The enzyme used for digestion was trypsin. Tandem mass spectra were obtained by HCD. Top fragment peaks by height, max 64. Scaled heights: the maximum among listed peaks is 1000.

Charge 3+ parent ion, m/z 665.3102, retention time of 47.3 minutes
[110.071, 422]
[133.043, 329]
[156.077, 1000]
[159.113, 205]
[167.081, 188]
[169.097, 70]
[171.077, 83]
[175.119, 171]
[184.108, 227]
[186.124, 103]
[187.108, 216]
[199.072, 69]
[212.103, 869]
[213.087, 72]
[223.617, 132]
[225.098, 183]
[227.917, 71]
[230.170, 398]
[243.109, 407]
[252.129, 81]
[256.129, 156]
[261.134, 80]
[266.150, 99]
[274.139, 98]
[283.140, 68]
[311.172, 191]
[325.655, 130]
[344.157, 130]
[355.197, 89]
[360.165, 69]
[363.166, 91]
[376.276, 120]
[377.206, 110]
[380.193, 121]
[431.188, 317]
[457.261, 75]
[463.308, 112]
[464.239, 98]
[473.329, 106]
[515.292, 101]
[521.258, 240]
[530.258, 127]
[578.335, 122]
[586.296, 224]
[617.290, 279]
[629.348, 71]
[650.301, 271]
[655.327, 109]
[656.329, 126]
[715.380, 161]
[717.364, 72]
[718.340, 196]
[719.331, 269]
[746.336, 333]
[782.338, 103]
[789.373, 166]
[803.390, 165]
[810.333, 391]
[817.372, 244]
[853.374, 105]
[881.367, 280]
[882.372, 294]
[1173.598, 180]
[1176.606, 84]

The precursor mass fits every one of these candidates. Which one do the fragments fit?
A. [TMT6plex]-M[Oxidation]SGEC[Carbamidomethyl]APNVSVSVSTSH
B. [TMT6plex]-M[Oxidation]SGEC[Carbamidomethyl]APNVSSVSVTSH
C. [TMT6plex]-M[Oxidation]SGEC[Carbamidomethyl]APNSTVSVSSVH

Answer: A
For the b and y ions, the match counts are 13 for A, 11 for B and 7 for C.

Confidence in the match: secure, 99%
Matched peaks: 110.07 -> Imm-H | 133.04 -> Imm-C(cam) | 156.08 -> y1 | 225.10 -> y2-H2O | 230.17 -> tag ion | 243.11 -> y2 | 256.13 -> SVS-H2O internal | 274.14 -> SVS internal | 283.14 -> APN internal | 311.17 -> PNV internal | 344.16 -> y3 | 377.21 -> b1 | 431.19 -> y4 | 457.26 -> b3-CH4SO | 464.24 -> b2 | 521.26 -> b3 | 530.26 -> y5 | 617.29 -> y6 | 650.30 -> b4 | 746.34 -> b5-CH4SO | 782.34 -> a5 | 803.39 -> y8 | 810.33 -> b5 | 817.37 -> b6-CH4SO | 853.37 -> a6 | 881.37 -> b6 | 882.37 -> b6 isotope